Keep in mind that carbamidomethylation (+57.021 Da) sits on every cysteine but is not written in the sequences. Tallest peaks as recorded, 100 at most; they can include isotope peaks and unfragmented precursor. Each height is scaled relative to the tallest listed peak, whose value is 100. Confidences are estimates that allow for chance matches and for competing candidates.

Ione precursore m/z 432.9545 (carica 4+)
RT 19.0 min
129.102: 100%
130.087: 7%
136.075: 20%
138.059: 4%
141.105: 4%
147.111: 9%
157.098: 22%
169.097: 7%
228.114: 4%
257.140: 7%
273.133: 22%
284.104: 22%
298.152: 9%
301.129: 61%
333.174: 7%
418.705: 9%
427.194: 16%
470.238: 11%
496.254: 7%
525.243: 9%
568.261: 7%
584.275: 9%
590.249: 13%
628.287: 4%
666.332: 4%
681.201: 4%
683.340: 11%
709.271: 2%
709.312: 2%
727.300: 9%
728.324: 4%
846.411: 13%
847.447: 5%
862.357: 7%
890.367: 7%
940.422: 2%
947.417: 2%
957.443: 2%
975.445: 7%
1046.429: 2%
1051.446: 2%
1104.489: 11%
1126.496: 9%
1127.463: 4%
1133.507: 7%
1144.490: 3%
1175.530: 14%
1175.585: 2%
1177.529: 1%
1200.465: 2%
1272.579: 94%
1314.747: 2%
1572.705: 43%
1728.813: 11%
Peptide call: GVYHPAEEYVNHADK (confidence 99%)
Precursor error: -0.8 ppm; Explained intensity: 70%; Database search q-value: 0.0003; From protein: Coatomer subunit beta' (LOC101492792, A0A1S2YM45); Residues: 817-831; Organism: Cicer arietinum; Neutral mass: 1727.789 Da
Matched peaks: 129.102 -> a2+, 130.087 -> y1-NH3+, 136.075 -> imm. Y, 147.111 -> y1+, 157.098 -> b2+, 169.097 -> internal-PA, 273.133 -> internal-YH-CO, 301.129 -> internal-YH, 333.174 -> y3+, 470.238 -> y4+, 584.275 -> y5+, 628.287 -> y11-NH3++, 683.340 -> y6+, 846.411 -> y7+, 957.443 -> y8-H2O+, 975.445 -> y8+, 1104.489 -> y9+, 1175.530 -> y10+, 1272.579 -> y11+, 1572.705 -> y13+

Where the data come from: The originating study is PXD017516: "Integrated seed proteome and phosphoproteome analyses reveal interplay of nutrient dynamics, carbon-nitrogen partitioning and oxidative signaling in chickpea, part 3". The analysed material came from Cicer arietinum. Proteins were subjected to digestion with trypsin. Recorded on TripleTOF 6600.